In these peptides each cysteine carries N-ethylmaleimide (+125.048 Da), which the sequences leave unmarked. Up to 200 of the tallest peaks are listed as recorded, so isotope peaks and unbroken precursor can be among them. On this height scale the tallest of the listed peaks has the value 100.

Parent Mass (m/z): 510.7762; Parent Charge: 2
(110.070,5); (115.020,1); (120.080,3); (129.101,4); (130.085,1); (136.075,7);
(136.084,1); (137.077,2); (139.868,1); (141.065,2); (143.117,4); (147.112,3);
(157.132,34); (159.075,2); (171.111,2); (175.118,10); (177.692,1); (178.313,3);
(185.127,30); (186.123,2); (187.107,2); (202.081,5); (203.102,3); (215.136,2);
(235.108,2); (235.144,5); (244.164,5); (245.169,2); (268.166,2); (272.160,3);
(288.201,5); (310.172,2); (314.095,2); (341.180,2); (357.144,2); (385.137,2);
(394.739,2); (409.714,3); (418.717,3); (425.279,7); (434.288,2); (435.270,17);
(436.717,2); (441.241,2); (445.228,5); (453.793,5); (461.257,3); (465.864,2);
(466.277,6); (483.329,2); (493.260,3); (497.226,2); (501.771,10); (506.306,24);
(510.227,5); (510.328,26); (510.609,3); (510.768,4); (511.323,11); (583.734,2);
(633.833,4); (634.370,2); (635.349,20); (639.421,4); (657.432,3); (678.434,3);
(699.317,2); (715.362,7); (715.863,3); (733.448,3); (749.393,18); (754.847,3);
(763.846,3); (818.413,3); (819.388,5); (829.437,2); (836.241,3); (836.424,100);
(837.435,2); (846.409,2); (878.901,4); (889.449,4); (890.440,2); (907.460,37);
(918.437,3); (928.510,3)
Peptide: LASNEAFIR
Conf.: 0.99
PTMs: none; Molecular formula: C45H73N13O14; Backbone bonds with an ion: 8 of 8; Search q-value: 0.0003
Peak annotations:
mz,ion
836.424,y7
907.460,y8
157.132,a2
185.127,b2
506.306,y4
635.349,y5
749.393,y6
435.270,y3
175.118,y1
501.771,parent-H2O++
288.201,y2
244.164,a3
202.081,SN internal
445.228,y8-H2O++
889.449,y8-H2O
272.160,b3
818.413,y7-H2O
409.714,y7-H2O++
418.717,y7++
120.080,F immonium
890.440,y8-NH3
159.075,AS internal
245.169,a3 isotope
141.065,AS-H2O internal

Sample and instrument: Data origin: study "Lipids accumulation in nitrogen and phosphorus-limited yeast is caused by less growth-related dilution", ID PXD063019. The study's record names Yarrowia lipolytica and Rhodotorula toruloides. Experimental condition: strain: IFO0880; material: cells; method: label-free data-dependent acquisition, Orbitrap Fusion Lumos. The protease here was trypsin. Ion dissociation was performed by HCD.